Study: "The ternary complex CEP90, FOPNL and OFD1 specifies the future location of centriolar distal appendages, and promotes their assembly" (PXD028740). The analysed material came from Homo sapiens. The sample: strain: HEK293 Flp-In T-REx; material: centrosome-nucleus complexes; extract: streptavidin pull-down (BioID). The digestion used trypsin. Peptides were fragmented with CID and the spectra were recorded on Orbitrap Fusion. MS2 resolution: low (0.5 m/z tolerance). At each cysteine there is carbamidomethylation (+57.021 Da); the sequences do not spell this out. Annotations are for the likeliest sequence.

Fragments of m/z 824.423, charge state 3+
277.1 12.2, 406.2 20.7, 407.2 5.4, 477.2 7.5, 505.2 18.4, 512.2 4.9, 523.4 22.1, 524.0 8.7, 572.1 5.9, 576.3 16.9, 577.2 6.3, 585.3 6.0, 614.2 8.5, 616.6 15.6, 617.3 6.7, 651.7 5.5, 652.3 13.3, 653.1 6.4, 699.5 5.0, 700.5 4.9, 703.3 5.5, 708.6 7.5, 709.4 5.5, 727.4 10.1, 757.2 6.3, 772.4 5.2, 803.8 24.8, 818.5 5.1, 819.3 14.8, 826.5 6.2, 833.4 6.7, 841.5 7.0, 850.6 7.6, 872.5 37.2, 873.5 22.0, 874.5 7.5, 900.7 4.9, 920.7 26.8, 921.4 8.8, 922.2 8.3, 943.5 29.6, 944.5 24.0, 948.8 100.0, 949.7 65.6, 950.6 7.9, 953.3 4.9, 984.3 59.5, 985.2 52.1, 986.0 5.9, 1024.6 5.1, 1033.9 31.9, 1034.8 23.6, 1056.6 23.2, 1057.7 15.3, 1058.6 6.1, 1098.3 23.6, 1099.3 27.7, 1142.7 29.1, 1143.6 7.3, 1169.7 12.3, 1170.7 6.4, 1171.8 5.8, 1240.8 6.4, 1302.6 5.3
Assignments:
  872.5 y7
  943.5 y8 +A
  1056.6 y9 +L
  1169.7 y10 +L
  585.3 y10^2
  1240.8 y11 +A
  850.6 y16^2
  948.8 y18^2 +PV
  984.3 y19^2 +A
  1033.9 y20^2 +V
  1098.3 y21^2 +E
  277.1 b2 +M[+15.9949]E
  406.2 b3 +E
  505.2 b4 +V
  576.3 b5 +A
  772.4 b7 +PV
  523.4 b10^2 +SVS
  616.6 b12^2 +DA
  1302.6 b13 +A
  651.7 b13^2
  708.6 b14^2 +L
  1024.6 y20-H2O^2
  699.5 b14-H2O^2
  477.2 a4
  818.5 parent-H2O^3
  407.2 b3 M+1
  577.2 b5 M+1
  873.5 y7 M+1
  1057.7 y9 M+1
  1170.7 y10 M+1
Rank 1: M[+15.9949]EEVAPVSVSDAALLAPEEIKEK (prob. 99%)
Mods: oxidation on M1 | Elemental formula: C107H179N25O39S | Calculated mass: 2470.2513 Da | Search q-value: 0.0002 | Protein: U3 small nucleolar ribonucleoprotein protein MPP10 (MPHOSPH10, O00566) | Residues: 535-557 | Organism: Homo sapiens